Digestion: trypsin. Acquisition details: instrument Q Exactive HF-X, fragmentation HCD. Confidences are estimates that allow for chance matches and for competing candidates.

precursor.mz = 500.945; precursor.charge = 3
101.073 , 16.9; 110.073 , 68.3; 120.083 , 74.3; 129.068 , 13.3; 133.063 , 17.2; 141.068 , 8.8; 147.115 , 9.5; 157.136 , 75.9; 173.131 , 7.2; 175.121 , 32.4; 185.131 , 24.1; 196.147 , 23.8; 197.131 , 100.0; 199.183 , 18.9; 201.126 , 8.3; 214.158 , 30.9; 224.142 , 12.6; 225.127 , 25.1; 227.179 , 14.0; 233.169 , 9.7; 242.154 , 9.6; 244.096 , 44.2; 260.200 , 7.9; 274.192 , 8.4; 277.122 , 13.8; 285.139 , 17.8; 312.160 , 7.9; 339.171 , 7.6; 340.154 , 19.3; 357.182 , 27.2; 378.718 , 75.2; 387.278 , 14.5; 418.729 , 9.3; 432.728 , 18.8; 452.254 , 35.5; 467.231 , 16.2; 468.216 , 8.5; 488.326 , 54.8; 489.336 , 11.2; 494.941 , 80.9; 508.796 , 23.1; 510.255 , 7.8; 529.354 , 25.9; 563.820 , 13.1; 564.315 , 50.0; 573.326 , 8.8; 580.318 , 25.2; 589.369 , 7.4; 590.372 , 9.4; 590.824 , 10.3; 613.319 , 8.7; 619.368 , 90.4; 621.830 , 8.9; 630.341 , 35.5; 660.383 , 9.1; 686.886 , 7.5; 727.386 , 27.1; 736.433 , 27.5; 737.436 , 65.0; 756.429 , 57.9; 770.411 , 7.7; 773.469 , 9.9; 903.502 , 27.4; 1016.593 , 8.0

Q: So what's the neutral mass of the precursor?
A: Multiplying (m/z − 1.00728) by 3 gives a neutral mass of 1499.813 Da.

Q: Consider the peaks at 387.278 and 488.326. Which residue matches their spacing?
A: Taking the difference yields 101.048, in agreement with threonine (T), residue mass 101.048.

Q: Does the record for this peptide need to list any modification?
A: None.

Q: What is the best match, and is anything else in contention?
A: QLDQLFHMTLVR
Certainty: 0.99

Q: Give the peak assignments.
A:
- 101.073: a1
- 110.073: Imm-H
- 120.083: Imm-F
- 175.121: y1
- 214.158: a2
- 224.142: b2-18
- 225.127: b2-17
- 242.154: b2
- 244.096: internal-DQ
- 274.192: y2
- 285.139: internal-FH
- 339.171: b3-18
- 340.154: b3-17
- 357.182: b3
- 378.718: y6^2
- 387.278: y3
- 432.728: b7-18^2
- 452.254: y7^2
- 467.231: b4-18
- 468.216: b4-17
- 488.326: y4
- 494.941: prec-18^3
- 508.796: y8^2
- 563.820: y9-18^2
- 564.315: y9-17^2
- 580.318: b5-18
- 619.368: y5
- 621.830: y10-17^2
- 630.341: y10^2
- 686.886: y11^2
- 727.386: b6-18
- 756.429: y6
- 903.502: y7
- 1016.593: y8